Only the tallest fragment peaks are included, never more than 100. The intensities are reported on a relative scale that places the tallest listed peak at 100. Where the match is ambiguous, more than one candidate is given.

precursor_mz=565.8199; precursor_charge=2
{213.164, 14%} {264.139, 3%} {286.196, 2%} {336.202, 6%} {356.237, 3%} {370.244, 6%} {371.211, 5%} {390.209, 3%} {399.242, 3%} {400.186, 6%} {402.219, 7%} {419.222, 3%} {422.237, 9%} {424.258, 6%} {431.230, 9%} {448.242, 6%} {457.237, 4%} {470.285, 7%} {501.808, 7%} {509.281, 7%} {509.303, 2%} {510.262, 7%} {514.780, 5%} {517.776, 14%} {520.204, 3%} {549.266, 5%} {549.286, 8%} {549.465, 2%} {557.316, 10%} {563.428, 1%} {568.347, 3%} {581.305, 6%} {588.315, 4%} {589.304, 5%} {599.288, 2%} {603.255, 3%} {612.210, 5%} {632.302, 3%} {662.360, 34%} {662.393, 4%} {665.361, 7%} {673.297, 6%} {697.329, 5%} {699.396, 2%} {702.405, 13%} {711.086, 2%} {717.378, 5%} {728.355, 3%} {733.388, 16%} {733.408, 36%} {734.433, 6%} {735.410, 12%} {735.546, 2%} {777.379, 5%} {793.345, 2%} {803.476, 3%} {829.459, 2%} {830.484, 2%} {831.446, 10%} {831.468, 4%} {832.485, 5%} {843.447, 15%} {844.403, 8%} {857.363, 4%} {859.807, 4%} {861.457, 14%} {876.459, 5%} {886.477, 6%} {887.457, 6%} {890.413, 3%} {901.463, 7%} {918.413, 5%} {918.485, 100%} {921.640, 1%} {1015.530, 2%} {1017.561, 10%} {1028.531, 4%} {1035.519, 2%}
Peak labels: 213.164: b2, 422.237: y7-H2O++, 431.230: y7++, 448.242: y3, 509.281: y9++, 549.286: y4, 557.316: prec-NH3++, 662.360: y5, 733.408: y6, 843.447: b8, 861.457: y7, 901.463: y8-NH3, 918.485: y8, 1017.561: y9
Peptide: LVGQALTC[+57.0215]LR
Probability: 99%
Competing matches: -
Mods: carbamidomethylation on C8; Calculated monoisotopic mass: 1129.6278 Da; Precursor error: -2.2 ppm; Protein match: Uncharacterized protein (CHLRE_09g387134v5, A8J116); Organism: Chlamydomonas reinhardtii; Residues the ladder does not order: L9-R10

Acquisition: The sample was taken from Chlamydomonas reinhardtii. Sample conditions: material: purified mitochondria; extract: immunoprecipitation eluate. Proteins were digested with trypsin. Source instrument: Q Exactive.